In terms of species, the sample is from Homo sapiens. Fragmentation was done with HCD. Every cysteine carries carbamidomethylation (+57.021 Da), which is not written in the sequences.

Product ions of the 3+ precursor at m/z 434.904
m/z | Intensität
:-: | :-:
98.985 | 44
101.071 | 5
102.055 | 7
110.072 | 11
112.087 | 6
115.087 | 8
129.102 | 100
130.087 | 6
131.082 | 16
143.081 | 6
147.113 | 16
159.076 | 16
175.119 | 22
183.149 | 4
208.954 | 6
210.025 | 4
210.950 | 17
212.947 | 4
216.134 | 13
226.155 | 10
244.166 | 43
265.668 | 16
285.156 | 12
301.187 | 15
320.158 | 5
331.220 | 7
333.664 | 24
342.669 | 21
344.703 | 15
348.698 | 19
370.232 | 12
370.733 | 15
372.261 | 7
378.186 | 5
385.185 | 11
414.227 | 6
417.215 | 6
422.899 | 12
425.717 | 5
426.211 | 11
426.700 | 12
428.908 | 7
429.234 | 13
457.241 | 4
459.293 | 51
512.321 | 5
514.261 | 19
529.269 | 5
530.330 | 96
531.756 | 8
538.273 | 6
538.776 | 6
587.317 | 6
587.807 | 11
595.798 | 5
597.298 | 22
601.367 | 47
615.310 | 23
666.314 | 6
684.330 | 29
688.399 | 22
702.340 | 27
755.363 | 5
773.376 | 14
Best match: KVDGGGTSAASKPK (firm)
PTMs: none
Elemental formula: C54H95N17O20
Cleavages seen: 11 of 13
Protein match: Protein GPR108 (GPR108, Q9NPR9)
Protein positions: 163-176
Precursor neutral mass: 1301.690 Da
Order not fixed by the main ion series: D3-G5
Peak annotations: 147.113 is y1; 244.166 is y2; 372.261 is y3; 459.293 is y4; 530.330 is y5; 265.668 is y5^2+; 601.367 is y6; 301.187 is y6^2+; 688.399 is y7; 344.703 is y7^2+; 538.273 is y12^2+; 587.807 is y13^2+; 457.241 is b5; 514.261 is b6; 615.310 is b7; 702.340 is b8; 773.376 is b9; 129.102 is y1-H2O; 130.087 is y1-NH3; 226.155 is y2-H2O; 512.321 is y5-H2O; 529.269 is y12-H2O^2+; 597.298 is b7-H2O; 684.330 is b8-H2O; 342.669 is b8-H2O^2+; 755.363 is b9-H2O; 378.186 is b9-H2O^2+; 587.317 is a7; 429.234 is prec-NH3^3+; 115.087 is int(AA-CO); 131.082 is int(GT-CO); 143.081 is int(AA); 159.076 is int(GT); 216.134 is int(SK); 538.776 is y12^2+ isotope